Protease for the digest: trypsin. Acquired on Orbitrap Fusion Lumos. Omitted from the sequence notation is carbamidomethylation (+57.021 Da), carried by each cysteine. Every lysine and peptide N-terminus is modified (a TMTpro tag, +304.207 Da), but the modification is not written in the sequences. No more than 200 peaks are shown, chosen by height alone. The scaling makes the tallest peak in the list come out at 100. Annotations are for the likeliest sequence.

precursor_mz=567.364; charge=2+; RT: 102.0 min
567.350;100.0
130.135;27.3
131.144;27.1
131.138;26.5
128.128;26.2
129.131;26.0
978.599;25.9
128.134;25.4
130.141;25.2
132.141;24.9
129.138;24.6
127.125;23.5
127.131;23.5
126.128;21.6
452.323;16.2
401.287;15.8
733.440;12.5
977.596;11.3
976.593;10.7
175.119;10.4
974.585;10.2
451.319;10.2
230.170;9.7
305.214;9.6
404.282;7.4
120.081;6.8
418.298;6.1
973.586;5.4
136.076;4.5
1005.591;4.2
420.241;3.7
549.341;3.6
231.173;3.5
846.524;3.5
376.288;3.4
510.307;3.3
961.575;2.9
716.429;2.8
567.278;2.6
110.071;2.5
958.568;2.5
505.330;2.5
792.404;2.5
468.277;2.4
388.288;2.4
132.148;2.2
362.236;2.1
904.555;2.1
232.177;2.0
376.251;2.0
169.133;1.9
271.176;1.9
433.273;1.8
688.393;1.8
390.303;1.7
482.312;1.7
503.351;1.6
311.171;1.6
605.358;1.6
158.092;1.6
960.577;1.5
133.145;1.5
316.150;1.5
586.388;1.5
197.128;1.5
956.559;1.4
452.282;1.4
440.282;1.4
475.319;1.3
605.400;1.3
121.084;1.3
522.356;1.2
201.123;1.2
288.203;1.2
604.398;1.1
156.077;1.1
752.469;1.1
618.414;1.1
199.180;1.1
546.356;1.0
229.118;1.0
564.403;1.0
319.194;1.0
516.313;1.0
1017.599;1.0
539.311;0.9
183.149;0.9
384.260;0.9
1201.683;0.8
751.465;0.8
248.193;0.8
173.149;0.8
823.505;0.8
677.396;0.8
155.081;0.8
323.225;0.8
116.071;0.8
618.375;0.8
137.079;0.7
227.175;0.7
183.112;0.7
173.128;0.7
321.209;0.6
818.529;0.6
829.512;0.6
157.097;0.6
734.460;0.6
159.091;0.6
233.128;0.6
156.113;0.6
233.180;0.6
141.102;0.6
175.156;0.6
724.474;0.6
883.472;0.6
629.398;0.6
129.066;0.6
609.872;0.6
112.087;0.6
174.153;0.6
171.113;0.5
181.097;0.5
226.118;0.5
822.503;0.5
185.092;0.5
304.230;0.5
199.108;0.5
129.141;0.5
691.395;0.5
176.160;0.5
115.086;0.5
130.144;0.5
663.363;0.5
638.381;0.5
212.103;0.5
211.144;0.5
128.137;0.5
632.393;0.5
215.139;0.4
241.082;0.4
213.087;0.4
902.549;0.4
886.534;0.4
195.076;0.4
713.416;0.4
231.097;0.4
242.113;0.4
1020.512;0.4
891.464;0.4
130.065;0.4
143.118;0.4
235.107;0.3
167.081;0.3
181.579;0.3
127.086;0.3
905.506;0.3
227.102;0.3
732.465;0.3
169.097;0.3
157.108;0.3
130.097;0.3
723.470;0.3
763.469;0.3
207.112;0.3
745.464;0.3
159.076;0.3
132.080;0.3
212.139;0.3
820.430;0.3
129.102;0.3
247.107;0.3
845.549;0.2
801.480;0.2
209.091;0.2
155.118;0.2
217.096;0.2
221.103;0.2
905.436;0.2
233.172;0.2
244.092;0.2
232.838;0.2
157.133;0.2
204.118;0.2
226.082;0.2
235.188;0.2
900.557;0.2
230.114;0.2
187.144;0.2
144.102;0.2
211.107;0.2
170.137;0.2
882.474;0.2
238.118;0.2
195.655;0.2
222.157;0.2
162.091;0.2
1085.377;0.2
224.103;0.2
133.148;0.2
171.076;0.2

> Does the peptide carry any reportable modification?
Nope.

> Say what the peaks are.
175.119 is y(1) +R; 288.203 is y(2) +L; 401.287 is y(3) +L; 516.313 is y(4) +D; 629.398 is y(5) +L; 716.429 is y(6) +S; 418.298 is b(1) +I; 505.330 is b(2) +S; 618.414 is b(3) +L; 733.440 is b(4) +D; 846.524 is b(5) +L; 157.108 is y(1)-H2O; 158.092 is y(1)-NH3; 271.176 is y(2)-NH3; 384.260 is y(3)-NH3; 390.303 is a(1); 818.529 is a(5); 316.150 is internal-SLD; 112.087 is R-NH3 immonium; 305.214 is whole tag; 126.128 is tag reporter; 127.125 is tag reporter; 127.131 is tag reporter; 128.128 is tag reporter; 128.134 is tag reporter; 128.137 is tag reporter; 129.131 is tag reporter; 129.138 is tag reporter; 129.141 is tag reporter; 130.135 is tag reporter; 130.141 is tag reporter; 130.144 is tag reporter; 131.138 is tag reporter; 131.144 is tag reporter; 132.141 is tag reporter; 132.148 is tag reporter; 133.145 is tag reporter; 133.148 is tag reporter

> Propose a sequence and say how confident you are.
  ISLDLLR: 0.95

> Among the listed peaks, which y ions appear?
y1, y2, y3, y4, y5 and y6.